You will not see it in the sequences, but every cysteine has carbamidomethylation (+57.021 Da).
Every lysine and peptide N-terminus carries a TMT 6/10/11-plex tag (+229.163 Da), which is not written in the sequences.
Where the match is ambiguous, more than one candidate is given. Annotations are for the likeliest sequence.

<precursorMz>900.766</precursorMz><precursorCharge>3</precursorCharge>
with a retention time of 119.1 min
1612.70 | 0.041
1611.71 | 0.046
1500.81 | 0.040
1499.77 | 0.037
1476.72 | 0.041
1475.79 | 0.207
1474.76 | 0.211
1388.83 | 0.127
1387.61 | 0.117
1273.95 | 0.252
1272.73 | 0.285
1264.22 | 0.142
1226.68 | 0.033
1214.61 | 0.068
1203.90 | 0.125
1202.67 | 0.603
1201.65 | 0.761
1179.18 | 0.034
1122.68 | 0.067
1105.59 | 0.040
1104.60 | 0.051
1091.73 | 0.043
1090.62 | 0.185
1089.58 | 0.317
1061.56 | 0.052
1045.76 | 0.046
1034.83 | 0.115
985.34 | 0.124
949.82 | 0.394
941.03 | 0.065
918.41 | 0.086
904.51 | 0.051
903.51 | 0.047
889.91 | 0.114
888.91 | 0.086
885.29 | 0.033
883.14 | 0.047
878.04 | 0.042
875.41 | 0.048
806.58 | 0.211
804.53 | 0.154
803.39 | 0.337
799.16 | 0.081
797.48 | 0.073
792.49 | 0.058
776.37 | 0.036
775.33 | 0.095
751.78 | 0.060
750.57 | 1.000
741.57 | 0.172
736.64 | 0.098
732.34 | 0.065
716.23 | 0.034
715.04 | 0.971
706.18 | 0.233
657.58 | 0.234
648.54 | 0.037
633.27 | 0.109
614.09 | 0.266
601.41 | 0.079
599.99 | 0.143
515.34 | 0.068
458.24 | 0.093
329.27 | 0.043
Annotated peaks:
mz,ion
633.27,y(5)
732.34,y(6)
803.39,y(7)
918.41,y(8)
1104.60,y(9)
1201.65,y(10)
601.41,y(10)^2
1272.73,y(11)
1387.61,y(12)
1474.76,y(13)
1611.71,y(14)
806.58,y(14)^2
599.99,y(15)^3
329.27,b(1)
458.24,b(2)
515.34,b(3)
775.33,b(5)
903.51,b(6)
1089.58,b(7)
1226.68,b(8)
614.09,b(8)^2
657.58,b(9)^2
715.04,b(10)^2
1499.77,b(11)
750.57,b(11)^2
799.16,b(12)^2
949.82,b(14)^2
985.34,b(15)^2
1034.83,b(16)^2
797.48,y(14)-H2O^2
741.57,b(11)-H2O^2
883.14,b(13)-H2O^2
1061.56,a(7)
776.37,b(5) isotope
804.53,y(7) isotope
1090.62,b(7) isotope
1202.67,y(10) isotope
1475.79,y(13) isotope
1500.81,b(11) isotope
1612.70,y(14) isotope
Peptide candidates:
  VEGPYQWHSDAPWDAVCQAVR (99%)
Elemental formula: C118[13C]4H175N32[15N]O35S; Backbone bonds with an ion: 15 of 20; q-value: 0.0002; Order not shown by the fragments: P4-Y5, C17-R21

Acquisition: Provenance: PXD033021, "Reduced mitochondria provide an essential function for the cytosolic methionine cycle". The sample analysed here came from Paratrimastix pyriformis. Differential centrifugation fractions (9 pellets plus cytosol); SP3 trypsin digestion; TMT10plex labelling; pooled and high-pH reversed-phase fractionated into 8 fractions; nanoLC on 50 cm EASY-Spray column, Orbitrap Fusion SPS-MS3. Conditions of this sample: material: cells; tmt channels: differential centrifugation subcellular fractions (LOPIT). The proteins had been digested by trypsin. Instrument: Orbitrap Fusion, CID. Fragment m/z values are accurate only to about 0.5.